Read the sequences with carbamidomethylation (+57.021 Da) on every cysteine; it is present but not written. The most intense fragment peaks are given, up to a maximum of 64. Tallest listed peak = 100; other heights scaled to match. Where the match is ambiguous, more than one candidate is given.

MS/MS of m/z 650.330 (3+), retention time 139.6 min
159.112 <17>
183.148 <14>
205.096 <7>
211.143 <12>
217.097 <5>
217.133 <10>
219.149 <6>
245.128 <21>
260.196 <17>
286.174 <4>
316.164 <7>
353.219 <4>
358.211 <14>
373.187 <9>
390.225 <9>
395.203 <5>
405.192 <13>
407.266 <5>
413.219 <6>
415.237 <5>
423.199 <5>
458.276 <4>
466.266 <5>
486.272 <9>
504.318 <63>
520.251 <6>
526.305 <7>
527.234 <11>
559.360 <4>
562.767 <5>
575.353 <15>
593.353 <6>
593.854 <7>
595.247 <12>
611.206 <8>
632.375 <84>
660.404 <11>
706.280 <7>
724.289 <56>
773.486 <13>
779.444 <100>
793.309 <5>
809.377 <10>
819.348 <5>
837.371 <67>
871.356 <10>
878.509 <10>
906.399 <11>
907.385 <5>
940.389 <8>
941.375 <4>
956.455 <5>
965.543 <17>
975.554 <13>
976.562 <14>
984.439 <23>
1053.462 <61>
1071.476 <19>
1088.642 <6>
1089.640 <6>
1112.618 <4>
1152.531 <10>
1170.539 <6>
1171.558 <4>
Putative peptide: IGDHGDELFSVFGAPFLK [99%]
Elemental formula: C92H133N21O26 | Calculated mass: 1947.9731 Da | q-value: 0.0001 | Source protein: Liver carboxylesterase 1 (CES1, P23141) | Location: 465-482 | Taxon: Homo sapiens | Neutral mass: 1947.968 Da | Order not shown by the fragments: I1-H4, G5-D6, L17-K18
Marked peaks:
159.112 <17> = unassigned
183.148 <14> = unassigned
205.096 <7> = int FG
211.143 <12> = unassigned
217.097 <5> = unassigned
217.133 <10> = int PF-CO
219.149 <6> = unassigned
245.128 <21> = int PF
260.196 <17> = y2
286.174 <4> = unassigned
316.164 <7> = int APF
353.219 <4> = unassigned
358.211 <14> = int PFL
373.187 <9> = int FGAP
390.225 <9> = y7^2+
395.203 <5> = a4
405.192 <13> = unassigned
407.266 <5> = y3
413.219 <6> = unassigned
415.237 <5> = unassigned
423.199 <5> = b4
458.276 <4> = unassigned
466.266 <5> = unassigned
486.272 <9> = unassigned
504.318 <63> = y4
520.251 <6> = unassigned
526.305 <7> = unassigned
527.234 <11> = b10-H2O^2+
559.360 <4> = unassigned
562.767 <5> = unassigned
575.353 <15> = y5
593.353 <6> = unassigned
593.854 <7> = unassigned
595.247 <12> = b6
611.206 <8> = unassigned
632.375 <84> = y6
660.404 <11> = unassigned
706.280 <7> = b7-H2O
724.289 <56> = b7
773.486 <13> = unassigned
779.444 <100> = y7
793.309 <5> = unassigned
809.377 <10> = a8
819.348 <5> = unassigned
837.371 <67> = b8
871.356 <10> = unassigned
878.509 <10> = y8
906.399 <11> = unassigned
907.385 <5> = unassigned
940.389 <8> = unassigned
941.375 <4> = unassigned
956.455 <5> = unassigned
965.543 <17> = y9
975.554 <13> = unassigned
976.562 <14> = unassigned
984.439 <23> = b9
1053.462 <61> = b10-H2O
1071.476 <19> = b10
1088.642 <6> = unassigned
1089.640 <6> = unassigned
1112.618 <4> = y10
1152.531 <10> = b11-H2O
1170.539 <6> = b11
1171.558 <4> = unassigned

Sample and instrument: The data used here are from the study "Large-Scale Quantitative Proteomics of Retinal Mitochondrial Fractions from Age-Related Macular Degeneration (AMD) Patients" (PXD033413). Organism: Homo sapiens. Sample details: material: retinal pigment epithelium, organelle-enriched fraction; clinical group: early AMD (Minnesota Grading System stage 2). Peptides were generated by digestion with trypsin. Which instrument? Orbitrap Fusion Lumos.